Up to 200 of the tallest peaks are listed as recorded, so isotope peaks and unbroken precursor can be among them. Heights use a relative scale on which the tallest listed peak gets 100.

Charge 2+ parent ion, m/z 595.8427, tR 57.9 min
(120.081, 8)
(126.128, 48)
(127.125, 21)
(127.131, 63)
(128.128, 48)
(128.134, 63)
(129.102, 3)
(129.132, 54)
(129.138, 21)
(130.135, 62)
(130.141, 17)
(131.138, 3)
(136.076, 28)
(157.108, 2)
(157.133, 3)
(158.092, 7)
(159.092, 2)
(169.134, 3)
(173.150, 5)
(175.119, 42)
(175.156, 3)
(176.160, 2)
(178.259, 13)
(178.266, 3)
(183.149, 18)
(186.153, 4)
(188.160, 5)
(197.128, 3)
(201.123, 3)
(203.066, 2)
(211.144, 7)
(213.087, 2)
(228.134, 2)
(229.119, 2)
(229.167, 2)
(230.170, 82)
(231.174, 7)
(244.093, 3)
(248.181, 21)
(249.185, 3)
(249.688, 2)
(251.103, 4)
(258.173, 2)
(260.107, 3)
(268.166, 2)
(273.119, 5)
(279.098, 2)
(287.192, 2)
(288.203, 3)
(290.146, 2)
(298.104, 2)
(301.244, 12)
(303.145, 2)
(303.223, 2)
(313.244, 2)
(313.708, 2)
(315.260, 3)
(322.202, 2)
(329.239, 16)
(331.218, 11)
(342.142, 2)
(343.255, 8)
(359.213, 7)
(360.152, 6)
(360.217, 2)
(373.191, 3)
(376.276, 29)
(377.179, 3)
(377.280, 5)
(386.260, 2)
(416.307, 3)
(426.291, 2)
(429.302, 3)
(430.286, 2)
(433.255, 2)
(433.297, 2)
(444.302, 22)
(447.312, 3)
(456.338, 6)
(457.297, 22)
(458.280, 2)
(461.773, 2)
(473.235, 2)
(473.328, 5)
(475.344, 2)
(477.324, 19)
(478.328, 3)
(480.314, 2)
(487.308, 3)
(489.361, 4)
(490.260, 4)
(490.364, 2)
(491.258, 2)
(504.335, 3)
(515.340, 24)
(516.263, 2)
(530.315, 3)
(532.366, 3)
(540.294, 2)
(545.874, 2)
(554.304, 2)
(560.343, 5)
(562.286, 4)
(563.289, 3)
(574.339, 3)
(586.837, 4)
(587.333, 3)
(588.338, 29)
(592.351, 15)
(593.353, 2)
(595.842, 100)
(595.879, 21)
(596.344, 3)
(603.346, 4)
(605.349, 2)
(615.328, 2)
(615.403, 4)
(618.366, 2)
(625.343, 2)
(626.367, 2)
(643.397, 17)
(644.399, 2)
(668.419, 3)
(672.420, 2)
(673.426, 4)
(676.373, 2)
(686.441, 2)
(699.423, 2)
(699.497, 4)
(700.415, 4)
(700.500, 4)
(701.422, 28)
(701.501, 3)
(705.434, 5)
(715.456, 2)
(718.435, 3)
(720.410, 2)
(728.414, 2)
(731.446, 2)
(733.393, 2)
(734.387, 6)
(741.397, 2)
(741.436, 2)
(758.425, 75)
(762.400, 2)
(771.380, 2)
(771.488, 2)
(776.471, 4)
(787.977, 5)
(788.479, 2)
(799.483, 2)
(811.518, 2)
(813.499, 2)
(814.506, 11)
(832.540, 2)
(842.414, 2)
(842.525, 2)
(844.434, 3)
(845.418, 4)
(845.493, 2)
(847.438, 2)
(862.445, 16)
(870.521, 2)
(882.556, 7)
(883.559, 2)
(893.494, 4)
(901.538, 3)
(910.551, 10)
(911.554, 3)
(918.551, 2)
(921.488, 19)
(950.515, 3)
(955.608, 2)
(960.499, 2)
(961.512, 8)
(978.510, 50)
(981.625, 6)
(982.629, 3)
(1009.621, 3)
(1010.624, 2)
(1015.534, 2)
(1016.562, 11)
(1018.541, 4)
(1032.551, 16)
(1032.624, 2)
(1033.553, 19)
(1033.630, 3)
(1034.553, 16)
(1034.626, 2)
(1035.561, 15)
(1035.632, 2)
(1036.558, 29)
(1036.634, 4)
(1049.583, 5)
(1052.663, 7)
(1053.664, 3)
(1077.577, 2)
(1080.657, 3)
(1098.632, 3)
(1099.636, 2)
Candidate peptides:
#1 [+229.1629]-VQMLLSDR [0.99]
Elemental formula: C48[13C]4H92N13[15N]O15S | Calculated mass: 1189.6692 Da | Error: +1.4 ppm | Share of listed intensity explained: 49% | Bonds covered: 7 of 7 | Residues the ladder does not order: none
Peaks accounted for: 595.842 p 2+; 230.170 whole tag; 127.131 reporter; 128.134 reporter; 130.135 reporter; 129.132 reporter; 128.128 reporter; 126.128 reporter; 175.119 y1; 588.338 b3; 701.422 b4; 457.297 b2; 127.125 reporter; 129.138 reporter; 130.141 reporter; 862.445 y7; 329.239 b1; 301.244 a1; 814.506 b5; 1016.562 b7; 231.174 whole tag isotope; 158.092 y1-NH3; 734.387 y6; 360.152 y3-NH3; 560.343 a3; 273.119 y2-NH3; 845.418 y7-NH3; 586.837 p-H2O 2+; 673.426 a4; 603.346 y5; 490.260 y4; 901.538 b6; 377.179 y3; 373.191 QML internal; 844.434 y7-H2O; 587.333 p-H2O 2+ isotope; 429.302 a2; 596.344 p 2+ isotope; 131.138 reporter; 157.108 y1-H2O; 473.235 y4-NH3; 290.146 y2

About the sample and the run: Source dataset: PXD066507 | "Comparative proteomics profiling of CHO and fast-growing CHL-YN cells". Source organism: Cricetulus griseus. The sample: tmt channels: CHO-K1-IgG cells, CHL-YN-IgG cells, lung tissue (triplicates); fraction: 12. The sample was digested using trypsin. Instrument = Orbitrap Fusion Lumos; fragmentation = HCD.